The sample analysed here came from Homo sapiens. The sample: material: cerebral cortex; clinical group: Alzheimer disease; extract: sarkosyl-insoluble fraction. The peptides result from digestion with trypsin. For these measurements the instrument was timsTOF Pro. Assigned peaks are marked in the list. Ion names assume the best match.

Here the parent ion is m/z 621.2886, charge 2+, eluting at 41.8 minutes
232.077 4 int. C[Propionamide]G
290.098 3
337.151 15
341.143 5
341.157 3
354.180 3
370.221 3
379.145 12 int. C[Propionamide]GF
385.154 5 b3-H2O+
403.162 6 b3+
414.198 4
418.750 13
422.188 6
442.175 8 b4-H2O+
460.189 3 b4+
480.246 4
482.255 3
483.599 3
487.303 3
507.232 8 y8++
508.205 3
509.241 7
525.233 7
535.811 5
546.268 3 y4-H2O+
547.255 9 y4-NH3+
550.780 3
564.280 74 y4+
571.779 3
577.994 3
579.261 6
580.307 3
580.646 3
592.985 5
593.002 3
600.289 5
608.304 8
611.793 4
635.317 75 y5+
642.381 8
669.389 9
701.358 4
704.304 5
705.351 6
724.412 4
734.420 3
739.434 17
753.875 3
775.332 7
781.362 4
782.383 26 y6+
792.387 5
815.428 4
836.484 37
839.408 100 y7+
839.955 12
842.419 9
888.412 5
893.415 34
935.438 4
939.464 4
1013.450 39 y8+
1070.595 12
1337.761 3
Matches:
1. EVC[Propionamide]GFAPYER (99%)
Mods: propionamide on C3; Theoretical neutral mass: 1240.5547 Da; Precursor error: +6.4 ppm; Bonds covered: 5 of 9; Source protein: Large ribosomal subunit protein eL36 (RPL36, Q9Y3U8); Species: Homo sapiens; Neutral mass: 1240.563 Da; Residues whose order the peaks leave open: E1-V2, P7-R10
Likely co-fragmented peptide: SPPDQPAVPHPPPSTPIK [z=3] - b5+ 525.233, y6+ 642.381, y7+ 739.434, b8+ 792.387, y13+ 1337.761